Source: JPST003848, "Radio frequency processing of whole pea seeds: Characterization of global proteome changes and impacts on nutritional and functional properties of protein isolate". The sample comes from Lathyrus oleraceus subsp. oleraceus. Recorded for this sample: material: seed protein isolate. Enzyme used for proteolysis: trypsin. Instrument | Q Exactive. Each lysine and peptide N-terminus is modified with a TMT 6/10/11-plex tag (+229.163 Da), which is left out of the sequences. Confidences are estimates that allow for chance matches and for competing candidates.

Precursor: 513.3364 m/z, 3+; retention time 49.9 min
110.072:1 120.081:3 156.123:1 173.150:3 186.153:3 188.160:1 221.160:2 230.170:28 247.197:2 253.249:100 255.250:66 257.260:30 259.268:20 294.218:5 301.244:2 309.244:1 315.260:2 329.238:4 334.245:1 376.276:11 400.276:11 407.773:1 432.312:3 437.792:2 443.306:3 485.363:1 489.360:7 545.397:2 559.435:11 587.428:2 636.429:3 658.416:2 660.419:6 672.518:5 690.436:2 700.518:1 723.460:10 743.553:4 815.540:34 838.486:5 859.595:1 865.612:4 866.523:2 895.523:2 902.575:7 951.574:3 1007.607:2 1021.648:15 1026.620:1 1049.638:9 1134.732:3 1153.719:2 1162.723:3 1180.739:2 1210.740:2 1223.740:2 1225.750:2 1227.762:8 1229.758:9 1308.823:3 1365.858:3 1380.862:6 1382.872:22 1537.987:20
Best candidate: KIDSFLK (secure)
Calculated mass: 1536.9848 Da
Precursor mass error: +1.7 ppm
Matched intensity: 35%
Backbone bonds with an ion: 6 of 6
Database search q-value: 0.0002
Fragment ions:
b3 815.54
whole tag 230.17
precursor 1537.99
a5 1021.65
y1 376.28
a1 559.44
y4 723.46
b5 1049.64
y2 489.36
b4 902.58
b1^2+ 294.22
a2 672.52
y5 838.49
y3 636.43
b6 1162.72
Imm-F 120.08
y6 951.57
a6 1134.73
b1 587.43
b2 700.52